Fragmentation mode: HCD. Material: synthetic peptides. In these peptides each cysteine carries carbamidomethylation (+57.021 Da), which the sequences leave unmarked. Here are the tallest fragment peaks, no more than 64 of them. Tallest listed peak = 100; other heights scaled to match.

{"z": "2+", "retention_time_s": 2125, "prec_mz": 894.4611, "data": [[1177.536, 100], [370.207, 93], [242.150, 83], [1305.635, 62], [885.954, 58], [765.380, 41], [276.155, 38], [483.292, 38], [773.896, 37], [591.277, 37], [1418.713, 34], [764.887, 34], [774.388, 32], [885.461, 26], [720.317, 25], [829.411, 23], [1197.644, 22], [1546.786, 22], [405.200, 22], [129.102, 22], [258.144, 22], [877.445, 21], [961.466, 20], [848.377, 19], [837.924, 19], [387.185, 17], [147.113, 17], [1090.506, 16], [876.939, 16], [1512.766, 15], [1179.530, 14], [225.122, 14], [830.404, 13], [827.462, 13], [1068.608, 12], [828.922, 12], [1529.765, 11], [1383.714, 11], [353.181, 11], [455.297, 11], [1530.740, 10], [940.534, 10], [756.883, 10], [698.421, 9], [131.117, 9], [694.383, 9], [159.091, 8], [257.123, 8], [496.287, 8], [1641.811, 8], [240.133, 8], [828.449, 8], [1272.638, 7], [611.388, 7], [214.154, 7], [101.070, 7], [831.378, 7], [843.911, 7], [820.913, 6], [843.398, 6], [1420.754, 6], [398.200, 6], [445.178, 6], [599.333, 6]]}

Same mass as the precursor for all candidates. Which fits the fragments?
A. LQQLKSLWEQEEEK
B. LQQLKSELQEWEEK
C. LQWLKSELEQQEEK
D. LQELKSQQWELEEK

Option B. The matched b and y ions number 19 for A, 28 for B, 11 for C and 13 for D.

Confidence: secure
Explained peaks:
101.070	Imm-Q
129.102	y1-18
147.113	y1
159.091	Imm-W
214.154	a2
225.122	b2-17
242.150	b2
257.123	int QQ
258.144	y2-18
276.155	y2
353.181	b3-17
370.207	b3
387.185	y3-18
405.200	y3
455.297	a4
483.292	b4
591.277	y4
599.333	b10^2
611.388	b5
698.421	b6
720.317	y5
756.883	b12^2
764.887	y12-18^2
765.380	y12-17^2
773.896	y12^2
827.462	b7
828.922	y13-18^2
829.411	y13-17^2
837.924	y13^2
848.377	y6
885.461	parent-18^2
885.954	parent-17^2
940.534	b8
961.466	y7
1068.608	b9
1090.506	y8
1177.536	y9
1197.644	b10
1305.635	y10
1383.714	b11
1418.713	y11
1512.766	b12
1529.765	y12-17
1546.786	y12
1641.811	b13